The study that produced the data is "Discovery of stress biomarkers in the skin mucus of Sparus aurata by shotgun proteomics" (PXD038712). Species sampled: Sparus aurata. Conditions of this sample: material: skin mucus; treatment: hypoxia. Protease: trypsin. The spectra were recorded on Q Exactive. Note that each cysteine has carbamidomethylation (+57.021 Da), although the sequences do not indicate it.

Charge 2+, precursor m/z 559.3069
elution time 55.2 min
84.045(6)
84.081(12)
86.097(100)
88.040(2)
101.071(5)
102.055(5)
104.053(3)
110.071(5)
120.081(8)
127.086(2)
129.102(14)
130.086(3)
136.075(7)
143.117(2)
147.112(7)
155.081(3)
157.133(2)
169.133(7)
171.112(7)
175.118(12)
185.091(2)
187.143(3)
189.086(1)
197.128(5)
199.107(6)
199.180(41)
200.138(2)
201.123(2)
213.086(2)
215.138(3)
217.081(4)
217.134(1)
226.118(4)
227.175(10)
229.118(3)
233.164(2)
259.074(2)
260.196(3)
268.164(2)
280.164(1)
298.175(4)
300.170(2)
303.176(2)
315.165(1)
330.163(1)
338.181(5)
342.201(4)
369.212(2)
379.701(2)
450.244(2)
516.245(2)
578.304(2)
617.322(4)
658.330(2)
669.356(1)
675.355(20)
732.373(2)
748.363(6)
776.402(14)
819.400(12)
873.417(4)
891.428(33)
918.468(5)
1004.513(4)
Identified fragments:
mz,ion
84.045,immonium Q-NH3
86.097,immonium L/I
88.040,immonium D
101.071,immonium Q
120.081,immonium F
175.118,y1
189.086,DT-CO internal
199.180,a2
201.123,ID-CO internal
217.081,DT internal
226.118,PQ internal
227.175,b2
229.118,ID internal
303.176,y2
330.163,IDT internal
338.181,y5++
342.201,b3
379.701,y6-H2O++
450.244,y3
578.304,y4
658.330,y5-NH3
675.355,y5
776.402,y6
873.417,y7-H2O
891.428,y7
1004.513,y8
Possible sequences:
- IIDTPQFQR (90%)
Mods: none
Monoisotopic mass: 1116.5928 Da
Precursor error: +5.8 ppm
Share of listed intensity explained: 66%
Apparently also in the isolation window: TPVAMAEIER, 2+, precursor 558.79. Ions: b2 199.107, b3 298.175, b4 369.212, y5 617.322, y6 748.363, y7 819.400, y8 918.468